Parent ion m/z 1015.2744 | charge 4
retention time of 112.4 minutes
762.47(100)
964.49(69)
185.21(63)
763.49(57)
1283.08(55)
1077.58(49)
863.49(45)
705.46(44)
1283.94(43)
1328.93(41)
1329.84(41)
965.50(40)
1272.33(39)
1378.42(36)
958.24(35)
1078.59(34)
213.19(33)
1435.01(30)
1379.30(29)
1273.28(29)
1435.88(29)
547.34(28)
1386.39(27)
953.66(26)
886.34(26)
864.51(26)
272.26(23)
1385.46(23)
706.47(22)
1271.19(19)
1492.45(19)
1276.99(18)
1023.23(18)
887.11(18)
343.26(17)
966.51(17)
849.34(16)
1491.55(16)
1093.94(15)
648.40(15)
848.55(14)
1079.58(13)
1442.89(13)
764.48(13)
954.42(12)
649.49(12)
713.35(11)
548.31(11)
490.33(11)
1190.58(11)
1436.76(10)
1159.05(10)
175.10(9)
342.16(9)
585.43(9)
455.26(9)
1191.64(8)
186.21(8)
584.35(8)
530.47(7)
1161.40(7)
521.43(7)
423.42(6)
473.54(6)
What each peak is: {"y1": 175.10, "a2": 185.21, "b2": 213.19, "y2": 272.26, "y3": 343.26, "y9-18^2": 423.42, "y4": 490.33, "y5": 547.34, "y5 13C": 548.31, "y6": 648.40, "y7": 705.46, "y7 13C": 706.47, "y8": 762.47, "y8 13C": 763.49, "y9": 863.49, "y9 13C": 864.51, "y10": 964.49, "y10 13C": 965.50, "y11": 1077.58, "y11 13C": 1078.59, "y21^2": 1161.40, "y12 or b32^3": 1190.58, "y34^3": 1283.08, "b23^2": 1378.42, "b24^2": 1435.01, "b25^2": 1491.55}
Putative peptide: IVPDEIEEIKETLIDWCDEKELNLILTTGGTGFAPR, probability 0.90
Elemental formula: C181H289N43O60S | Monoisotopic mass: 4057.0606 Da | Explained intensity: 55% | Bond coverage: 15 of 35 | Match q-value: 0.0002 | Source protein: Gephyrin (Gphn, Q8BUV3) | Precursor neutral mass: 4057.068 Da | Stretches of unproven order: I1-V2, P3-D15, W16-N23

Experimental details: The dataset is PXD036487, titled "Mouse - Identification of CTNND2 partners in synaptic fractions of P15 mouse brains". Species: Mus musculus. Sample conditions: strain: Swiss; material: brain synaptic membrane fraction; time: postnatal day 15. Proteolysis was carried out with trypsin. Acquisition details: instrument Orbitrap Fusion, fragmentation HCD. Fragments were measured at unit resolution, so match them within 0.5 m/z.